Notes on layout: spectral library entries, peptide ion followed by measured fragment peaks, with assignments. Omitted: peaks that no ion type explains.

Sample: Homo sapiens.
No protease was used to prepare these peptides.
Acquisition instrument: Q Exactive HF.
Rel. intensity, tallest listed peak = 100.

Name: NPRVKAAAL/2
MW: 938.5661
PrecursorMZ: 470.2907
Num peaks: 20
70.066 20 immonium P
72.082 15 immonium V
84.081 48 immonium K-NH3
86.097 68 immonium L/I
132.102 21 y1
203.139 19 y2
214.119 4 internal AAA
324.701 11 b6-H2O^2+
342.214 4 internal KAAA
360.712 4 b7-NH3^2+
368.205 6 b3
467.272 5 b4
595.366 9 b5
666.410 17 b6
709.449 9 a7
737.442 29 b7
780.484 21 a8
791.452 6 b8-NH3
808.478 20 b8
939.577 100 precursor
Conf.: very strong, 99%

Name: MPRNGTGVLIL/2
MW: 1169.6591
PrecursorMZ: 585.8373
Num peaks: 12
86.097 100 immonium L/I
104.053 10 immonium M
132.102 3 y1
227.176 4 y2-H2O
245.186 12 y2
385.200 1 b3
499.242 2 b4
714.336 14 b7
785.410 12 a8
813.404 59 b8
898.494 29 a9
926.488 83 b9
Conf.: very strong, 99%